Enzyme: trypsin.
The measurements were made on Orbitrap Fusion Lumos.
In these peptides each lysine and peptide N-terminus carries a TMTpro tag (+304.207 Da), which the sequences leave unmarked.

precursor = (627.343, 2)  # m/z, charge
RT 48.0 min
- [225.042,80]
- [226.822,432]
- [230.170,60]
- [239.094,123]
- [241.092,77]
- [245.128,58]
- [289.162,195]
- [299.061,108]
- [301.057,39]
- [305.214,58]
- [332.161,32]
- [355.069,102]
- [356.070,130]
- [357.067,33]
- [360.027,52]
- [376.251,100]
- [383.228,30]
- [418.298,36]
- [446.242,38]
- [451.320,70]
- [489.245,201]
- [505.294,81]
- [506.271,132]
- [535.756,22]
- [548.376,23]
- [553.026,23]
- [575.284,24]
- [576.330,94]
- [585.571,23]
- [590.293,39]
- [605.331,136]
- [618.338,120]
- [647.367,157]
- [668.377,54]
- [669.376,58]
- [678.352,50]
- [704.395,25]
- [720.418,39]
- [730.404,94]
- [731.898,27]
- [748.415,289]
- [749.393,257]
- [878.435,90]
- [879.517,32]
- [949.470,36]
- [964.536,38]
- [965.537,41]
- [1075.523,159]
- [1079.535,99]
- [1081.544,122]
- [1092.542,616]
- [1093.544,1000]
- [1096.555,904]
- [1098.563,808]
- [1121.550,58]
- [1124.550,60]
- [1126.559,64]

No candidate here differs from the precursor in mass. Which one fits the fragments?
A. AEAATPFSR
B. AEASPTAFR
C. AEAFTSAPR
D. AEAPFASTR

A. Matched b and y ions stand at 9 for A, 6 for B, 6 for C and 6 for D.

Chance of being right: 99%
Explained peaks: b5 (748.415), y7 (749.393), y4-NH3 (489.245), b4 (647.367), y4 (506.271), p-H2O^2 (618.338), b1 (376.251), b3 (576.330), b5-H2O (730.404), y8 (878.435), b2 (505.294), cleaved tag (305.214), y6 (678.352), a5 (720.418), y5-NH3 (590.293), int PFS (332.161)